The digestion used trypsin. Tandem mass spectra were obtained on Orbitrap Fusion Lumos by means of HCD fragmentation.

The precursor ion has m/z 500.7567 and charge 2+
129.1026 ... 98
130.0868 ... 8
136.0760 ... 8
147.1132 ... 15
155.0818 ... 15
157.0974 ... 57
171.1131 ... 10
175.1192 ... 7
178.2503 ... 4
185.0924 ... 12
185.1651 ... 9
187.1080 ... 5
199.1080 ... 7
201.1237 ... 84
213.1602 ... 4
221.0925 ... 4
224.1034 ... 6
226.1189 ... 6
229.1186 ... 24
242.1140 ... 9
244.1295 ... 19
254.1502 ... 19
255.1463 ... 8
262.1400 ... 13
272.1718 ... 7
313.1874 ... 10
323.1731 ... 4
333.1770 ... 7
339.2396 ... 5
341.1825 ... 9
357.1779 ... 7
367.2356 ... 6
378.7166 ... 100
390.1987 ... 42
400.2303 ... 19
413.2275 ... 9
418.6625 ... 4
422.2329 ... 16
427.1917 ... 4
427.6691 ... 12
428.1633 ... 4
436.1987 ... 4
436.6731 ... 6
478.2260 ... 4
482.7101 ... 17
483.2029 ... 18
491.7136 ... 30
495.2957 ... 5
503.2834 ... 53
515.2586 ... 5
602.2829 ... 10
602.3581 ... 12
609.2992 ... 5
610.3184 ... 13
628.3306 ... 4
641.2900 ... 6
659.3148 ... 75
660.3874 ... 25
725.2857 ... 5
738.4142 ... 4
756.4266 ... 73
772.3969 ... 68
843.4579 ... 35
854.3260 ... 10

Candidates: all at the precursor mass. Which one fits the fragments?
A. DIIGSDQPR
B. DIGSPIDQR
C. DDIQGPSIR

A. Matched b and y fragment ions: 7 for A, 4 for B and 1 for C.

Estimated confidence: 99%
Fragment matches:
- y1, 175.1192
- a2, 201.1237
- b2, 229.1186
- y2-NH3, 255.1463
- y2, 272.1718
- y3, 400.2303
- y4, 515.2586
- y6, 659.3148
- y7, 772.3969
Likely interfering peptide: GVSPGVLGADK/2 at m/z 500.28, with y1 147.1132, b2 157.0974, b3 244.1295, y2 262.1400, y3 333.1770, b4 341.1825, y4 390.1987, y5 503.2834, b9 738.4142, y8 756.4266, y9 843.4579